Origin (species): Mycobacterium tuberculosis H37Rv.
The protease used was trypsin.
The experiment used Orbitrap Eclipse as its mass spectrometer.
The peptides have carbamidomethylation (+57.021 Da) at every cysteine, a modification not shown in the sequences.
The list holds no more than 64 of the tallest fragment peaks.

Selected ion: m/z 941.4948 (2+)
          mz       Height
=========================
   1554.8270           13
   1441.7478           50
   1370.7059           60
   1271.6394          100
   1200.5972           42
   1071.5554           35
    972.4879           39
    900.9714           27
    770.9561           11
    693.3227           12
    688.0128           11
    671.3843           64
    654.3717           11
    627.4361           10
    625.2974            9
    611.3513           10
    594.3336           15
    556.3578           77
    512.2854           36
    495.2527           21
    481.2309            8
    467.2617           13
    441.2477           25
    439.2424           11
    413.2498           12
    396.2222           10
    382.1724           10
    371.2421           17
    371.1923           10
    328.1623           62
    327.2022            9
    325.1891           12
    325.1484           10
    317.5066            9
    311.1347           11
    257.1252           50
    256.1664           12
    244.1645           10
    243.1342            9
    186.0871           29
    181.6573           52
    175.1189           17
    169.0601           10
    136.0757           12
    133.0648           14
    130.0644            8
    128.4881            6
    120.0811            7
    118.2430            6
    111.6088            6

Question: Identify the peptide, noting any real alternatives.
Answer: NAAALAVAEVWDN[Deamidated]GKPVR
Conf.: 99%

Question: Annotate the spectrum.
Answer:
- 1271.6394: y11
- 556.3578: y5
- 671.3843: y6
- 328.1623: b4
- 1370.7059: y12
- 257.1252: b3
- 1441.7478: y13
- 1200.5972: y10
- 972.4879: y8
- 512.2854: b6
- 1071.5554: y9
- 186.0871: b2
- 441.2477: b5
- 495.2527: b6-NH3
- 371.2421: y3
- 175.1189: y1
- 1554.8270: y14
- 413.2498: a5
- 256.1664: internal AAL
- 311.1347: b4-NH3
- 169.0601: b2-NH3
- 611.3513: b7
- 371.1923: internal AVAE
- 327.2022: internal AAAL

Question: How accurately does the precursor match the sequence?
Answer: That is an error of +0.3 ppm, since the calculated m/z is 941.4945.

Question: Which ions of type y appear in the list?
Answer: y1, y3, y5, y6, y8, y9, y10, y11, y12, y13 and y14.

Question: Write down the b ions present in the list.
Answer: b2, b3, b4, b5, b6 and b7.

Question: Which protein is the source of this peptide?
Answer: Probable aldehyde dehydrogenase (Rv0458, P9WNY1), residues 95 to 112.